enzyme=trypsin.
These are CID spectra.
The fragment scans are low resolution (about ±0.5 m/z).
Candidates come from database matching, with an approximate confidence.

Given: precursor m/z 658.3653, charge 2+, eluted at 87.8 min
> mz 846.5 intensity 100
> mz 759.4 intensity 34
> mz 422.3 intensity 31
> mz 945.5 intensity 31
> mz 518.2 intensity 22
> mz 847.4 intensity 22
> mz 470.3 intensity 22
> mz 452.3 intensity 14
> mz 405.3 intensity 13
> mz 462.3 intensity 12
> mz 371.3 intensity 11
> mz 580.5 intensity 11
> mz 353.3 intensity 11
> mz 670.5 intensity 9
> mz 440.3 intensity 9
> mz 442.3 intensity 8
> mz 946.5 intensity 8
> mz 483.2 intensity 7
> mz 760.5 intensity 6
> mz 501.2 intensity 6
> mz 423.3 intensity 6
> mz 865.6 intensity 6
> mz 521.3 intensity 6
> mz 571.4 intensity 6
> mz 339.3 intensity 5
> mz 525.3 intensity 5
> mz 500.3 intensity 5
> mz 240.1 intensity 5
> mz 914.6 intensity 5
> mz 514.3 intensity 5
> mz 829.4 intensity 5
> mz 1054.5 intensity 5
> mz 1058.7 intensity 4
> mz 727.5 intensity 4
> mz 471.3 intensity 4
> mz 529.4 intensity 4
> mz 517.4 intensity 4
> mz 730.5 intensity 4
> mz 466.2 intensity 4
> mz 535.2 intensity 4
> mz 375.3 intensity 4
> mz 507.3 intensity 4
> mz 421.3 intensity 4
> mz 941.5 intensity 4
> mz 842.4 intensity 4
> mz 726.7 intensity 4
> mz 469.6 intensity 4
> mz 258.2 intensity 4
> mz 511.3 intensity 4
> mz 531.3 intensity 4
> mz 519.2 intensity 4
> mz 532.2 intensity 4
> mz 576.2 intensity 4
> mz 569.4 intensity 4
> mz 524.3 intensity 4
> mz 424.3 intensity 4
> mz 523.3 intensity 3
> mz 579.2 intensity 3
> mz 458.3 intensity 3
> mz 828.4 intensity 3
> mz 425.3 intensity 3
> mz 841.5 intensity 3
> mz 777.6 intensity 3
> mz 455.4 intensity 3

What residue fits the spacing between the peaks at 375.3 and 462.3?
The peaks are 87.0 apart, matching serine (S) with residue mass 87.0.

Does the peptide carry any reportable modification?
No.

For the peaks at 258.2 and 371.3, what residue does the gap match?
A difference of 113.1 is observed; it matches leucine or isoleucine (L/I), residue mass 113.1.

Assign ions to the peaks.
375.3,y3 +NNK
462.3,y4 +S
759.4,y7 +LPS
846.5,y8 +S
945.5,y9 +V
580.5,y11++ +TL
258.2,b3 +GVT
371.3,b4 +L
470.3,b5 +V
670.5,b7 +SL
941.5,b10 +PSS
531.3,y5-H2O
828.4,y8-H2O
829.4,y8-NH3
240.1,b3-H2O
353.3,b4-H2O
452.3,b5-H2O
442.3,a5
471.3,b5 13C
760.5,y7 13C
847.4,y8 13C
946.5,y9 13C

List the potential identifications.
GVTLVSLPSSNNK
Match confidence: confident, 99%

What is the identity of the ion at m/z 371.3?
You are looking at b4 at m/z 371.3, which corresponds to the first 4 residues (GVTL), charge 1+.

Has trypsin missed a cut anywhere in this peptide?
None were missed.